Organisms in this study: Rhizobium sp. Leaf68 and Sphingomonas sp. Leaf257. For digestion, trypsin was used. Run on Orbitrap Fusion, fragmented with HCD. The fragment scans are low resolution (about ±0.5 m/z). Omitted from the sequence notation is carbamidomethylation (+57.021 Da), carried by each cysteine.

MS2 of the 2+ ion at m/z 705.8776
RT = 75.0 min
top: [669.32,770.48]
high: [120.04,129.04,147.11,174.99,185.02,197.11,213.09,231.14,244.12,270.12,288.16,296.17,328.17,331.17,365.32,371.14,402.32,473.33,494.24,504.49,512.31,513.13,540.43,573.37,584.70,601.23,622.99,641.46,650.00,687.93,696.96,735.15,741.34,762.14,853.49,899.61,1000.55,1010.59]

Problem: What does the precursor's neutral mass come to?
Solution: 1409.741 Da, where the mass equals 2 times (m/z − 1.00728).

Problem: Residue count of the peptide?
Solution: It contains 14 residues.

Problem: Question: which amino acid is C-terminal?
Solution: Lysine [K].

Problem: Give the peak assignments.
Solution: y1-H2O at 129.04 | y1 at 147.11 | a2 at 197.11 | b3 at 296.17 | y3 at 331.17 | y4 at 402.32 | y5 at 473.33 | b5-H2O at 494.24 | b5 at 512.31 | b6 or y13-H2O++ at 641.46 | y7 at 669.32 | precursor-H2O++ at 696.96 | y8 at 770.48 | y9 at 899.61 | y10 at 1000.55

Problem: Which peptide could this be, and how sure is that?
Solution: (-17.03)-QIADTETPVAAALK
How sure: confident

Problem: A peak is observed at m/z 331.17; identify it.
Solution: Ion: y3. m/z: 331.17. Corresponds to the last 3 residues (ALK), charge 1+.

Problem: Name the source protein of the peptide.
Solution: Anthranilate synthase component 1 (trpE, A0ABU5LNT0, Sphingomonas sanguinis), residues 24 to 37 (shared; other genes: 1).

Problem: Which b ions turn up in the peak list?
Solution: b3 and b5.